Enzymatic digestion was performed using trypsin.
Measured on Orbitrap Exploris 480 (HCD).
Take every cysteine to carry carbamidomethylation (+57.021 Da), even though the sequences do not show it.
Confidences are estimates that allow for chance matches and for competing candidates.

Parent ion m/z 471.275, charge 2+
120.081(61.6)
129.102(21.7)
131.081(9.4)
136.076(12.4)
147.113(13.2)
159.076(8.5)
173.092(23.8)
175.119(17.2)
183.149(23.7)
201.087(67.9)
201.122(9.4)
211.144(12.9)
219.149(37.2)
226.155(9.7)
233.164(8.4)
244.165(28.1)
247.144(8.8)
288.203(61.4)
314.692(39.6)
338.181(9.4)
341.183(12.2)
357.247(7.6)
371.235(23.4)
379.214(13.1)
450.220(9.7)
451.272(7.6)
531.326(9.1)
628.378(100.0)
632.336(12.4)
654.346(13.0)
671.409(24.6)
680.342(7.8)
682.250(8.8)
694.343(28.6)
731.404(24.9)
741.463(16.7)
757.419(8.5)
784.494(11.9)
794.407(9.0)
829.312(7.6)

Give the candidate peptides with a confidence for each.
  AELPKDLR: 0.99

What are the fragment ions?
628.378 y5 | 201.087 b2 | 288.203 y2 | 314.692 y5^2 | 173.092 a2 | 183.149 int LP-CO | 371.235 y6^2 | 175.119 y1 | 741.463 y6 | 654.346 b6 | 211.144 int LP | 341.183 int PKD | 226.155 int PK | 531.326 y4

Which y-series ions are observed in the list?
y1, y2, y4, y5 and y6.

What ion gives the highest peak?
The peak at m/z 628.378 comes from y5, that is, the last 5 residues (PKDLR), charge 1+.

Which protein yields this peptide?
Multifunctional fusion protein (secF, A0A6N2V0Y4, Bacteroides intestinalis), residues 346 to 353; it is shared, with other genes numbering 2.

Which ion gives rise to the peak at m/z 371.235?
What appears at m/z 371.235 is y6^2, namely the last 6 residues (LPKDLR), charge 2+.